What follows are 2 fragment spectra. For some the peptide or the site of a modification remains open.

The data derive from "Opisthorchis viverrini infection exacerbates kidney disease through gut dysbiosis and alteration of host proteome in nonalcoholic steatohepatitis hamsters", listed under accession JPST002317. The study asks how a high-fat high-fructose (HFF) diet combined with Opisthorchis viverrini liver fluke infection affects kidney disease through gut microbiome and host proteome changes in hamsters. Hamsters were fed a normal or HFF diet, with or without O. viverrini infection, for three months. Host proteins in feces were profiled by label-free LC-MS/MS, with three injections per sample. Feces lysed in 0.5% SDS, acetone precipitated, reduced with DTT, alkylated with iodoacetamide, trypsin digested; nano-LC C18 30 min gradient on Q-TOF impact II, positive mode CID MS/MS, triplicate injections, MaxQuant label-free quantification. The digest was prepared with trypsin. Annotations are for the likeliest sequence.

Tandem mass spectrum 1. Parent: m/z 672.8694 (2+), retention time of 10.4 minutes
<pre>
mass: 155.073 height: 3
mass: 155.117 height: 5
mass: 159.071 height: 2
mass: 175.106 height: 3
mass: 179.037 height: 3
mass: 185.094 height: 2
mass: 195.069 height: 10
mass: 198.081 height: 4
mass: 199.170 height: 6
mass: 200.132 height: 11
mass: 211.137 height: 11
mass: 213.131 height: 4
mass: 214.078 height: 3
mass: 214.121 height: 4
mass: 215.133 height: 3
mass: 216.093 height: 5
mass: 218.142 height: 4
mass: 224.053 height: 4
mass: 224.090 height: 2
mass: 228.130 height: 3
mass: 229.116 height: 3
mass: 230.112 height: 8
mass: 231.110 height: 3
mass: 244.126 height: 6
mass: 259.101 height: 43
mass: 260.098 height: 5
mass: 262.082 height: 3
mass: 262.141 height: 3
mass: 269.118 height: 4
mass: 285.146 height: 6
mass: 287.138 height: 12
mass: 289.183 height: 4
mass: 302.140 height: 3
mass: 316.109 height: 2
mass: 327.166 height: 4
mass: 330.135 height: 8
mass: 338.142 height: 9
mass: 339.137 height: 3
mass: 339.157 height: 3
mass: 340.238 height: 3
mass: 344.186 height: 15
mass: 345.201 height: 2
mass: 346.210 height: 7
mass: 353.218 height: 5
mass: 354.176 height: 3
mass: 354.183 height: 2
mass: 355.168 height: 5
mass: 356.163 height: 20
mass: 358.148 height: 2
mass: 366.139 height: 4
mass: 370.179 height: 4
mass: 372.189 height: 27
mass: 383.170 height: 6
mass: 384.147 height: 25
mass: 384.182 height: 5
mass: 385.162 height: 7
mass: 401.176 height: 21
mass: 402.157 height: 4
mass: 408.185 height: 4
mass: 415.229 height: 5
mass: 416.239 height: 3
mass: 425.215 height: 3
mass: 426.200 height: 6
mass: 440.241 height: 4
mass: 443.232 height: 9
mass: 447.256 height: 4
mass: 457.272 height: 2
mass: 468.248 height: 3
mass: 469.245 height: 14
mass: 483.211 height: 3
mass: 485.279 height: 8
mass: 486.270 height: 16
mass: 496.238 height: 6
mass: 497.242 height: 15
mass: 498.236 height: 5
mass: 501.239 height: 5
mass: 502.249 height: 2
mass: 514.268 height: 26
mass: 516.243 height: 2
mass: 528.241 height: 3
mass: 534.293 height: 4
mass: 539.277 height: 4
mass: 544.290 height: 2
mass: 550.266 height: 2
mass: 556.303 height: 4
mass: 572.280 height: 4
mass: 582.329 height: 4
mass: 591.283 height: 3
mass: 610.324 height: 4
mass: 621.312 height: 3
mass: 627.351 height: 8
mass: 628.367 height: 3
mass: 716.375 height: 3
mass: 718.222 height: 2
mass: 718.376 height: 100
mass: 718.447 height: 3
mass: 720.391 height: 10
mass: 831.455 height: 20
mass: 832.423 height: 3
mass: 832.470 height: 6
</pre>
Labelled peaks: 372.19 [b5] | 514.27 [b7] | 831.46 [y7] | 486.27 [a7] | 443.23 [b6] | 485.28 [y4-17] | 244.13 [b3] | 416.24 [y7(2+)] | 425.22 [b6-18] | 354.18 [b5-18]
Top hit: AATGAAATDLEVVR
Match probability: 70%
Alternatives: something unlisted (30%)

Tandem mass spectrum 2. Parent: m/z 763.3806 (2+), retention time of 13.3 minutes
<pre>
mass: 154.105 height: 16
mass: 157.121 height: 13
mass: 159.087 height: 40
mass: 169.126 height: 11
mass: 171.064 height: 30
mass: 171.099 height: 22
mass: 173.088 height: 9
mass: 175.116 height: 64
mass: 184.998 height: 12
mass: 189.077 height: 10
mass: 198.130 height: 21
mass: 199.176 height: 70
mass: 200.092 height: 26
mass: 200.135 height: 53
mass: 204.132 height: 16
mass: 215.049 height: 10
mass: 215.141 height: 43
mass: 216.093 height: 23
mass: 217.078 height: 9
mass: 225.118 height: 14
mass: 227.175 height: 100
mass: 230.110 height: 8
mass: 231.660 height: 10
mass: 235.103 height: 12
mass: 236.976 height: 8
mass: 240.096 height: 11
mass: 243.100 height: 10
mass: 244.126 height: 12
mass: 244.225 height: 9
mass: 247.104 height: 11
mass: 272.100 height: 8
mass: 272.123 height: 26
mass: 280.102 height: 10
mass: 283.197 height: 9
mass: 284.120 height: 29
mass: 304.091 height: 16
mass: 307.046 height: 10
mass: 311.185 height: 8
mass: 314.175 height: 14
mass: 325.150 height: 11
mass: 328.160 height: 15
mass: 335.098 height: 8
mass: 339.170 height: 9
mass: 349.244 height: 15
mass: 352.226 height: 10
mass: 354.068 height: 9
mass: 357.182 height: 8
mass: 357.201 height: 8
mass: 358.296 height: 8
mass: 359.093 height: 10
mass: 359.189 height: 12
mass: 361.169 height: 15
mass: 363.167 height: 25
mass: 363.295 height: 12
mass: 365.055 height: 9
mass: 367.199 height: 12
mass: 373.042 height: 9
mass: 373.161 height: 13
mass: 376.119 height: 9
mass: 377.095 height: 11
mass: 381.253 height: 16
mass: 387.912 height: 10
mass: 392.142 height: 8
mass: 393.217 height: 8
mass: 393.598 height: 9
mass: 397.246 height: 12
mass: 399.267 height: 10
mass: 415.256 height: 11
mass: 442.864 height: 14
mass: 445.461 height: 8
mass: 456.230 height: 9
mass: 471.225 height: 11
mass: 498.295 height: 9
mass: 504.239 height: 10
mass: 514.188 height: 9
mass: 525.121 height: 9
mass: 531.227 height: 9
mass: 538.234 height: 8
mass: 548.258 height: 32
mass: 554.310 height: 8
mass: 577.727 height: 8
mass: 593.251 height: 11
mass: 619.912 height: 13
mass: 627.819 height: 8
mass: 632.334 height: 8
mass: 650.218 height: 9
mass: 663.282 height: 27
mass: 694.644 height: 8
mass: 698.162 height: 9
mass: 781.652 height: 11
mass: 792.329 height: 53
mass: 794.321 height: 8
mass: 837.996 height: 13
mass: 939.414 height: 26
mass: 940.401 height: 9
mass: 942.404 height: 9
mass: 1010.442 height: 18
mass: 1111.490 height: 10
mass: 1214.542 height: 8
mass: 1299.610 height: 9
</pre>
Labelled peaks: 227.18 [b2] | 175.12 [y1] | 792.33 [y6] | 548.26 [y4] | 663.28 [y5] | 939.41 [y7] | 1010.44 [y8] | 361.17 [int. TSTA] | 397.25 [b4-18] | 415.26 [b4] | 1111.49 [y9] | 531.23 [y4-17] | 498.30 [b5-18] | 392.14 [int. FED] | 357.18 [y3-17]
Top hit: LLTSTAFEDC[+71.0371]QAR
Match probability: 90%
Alternatives: none in contention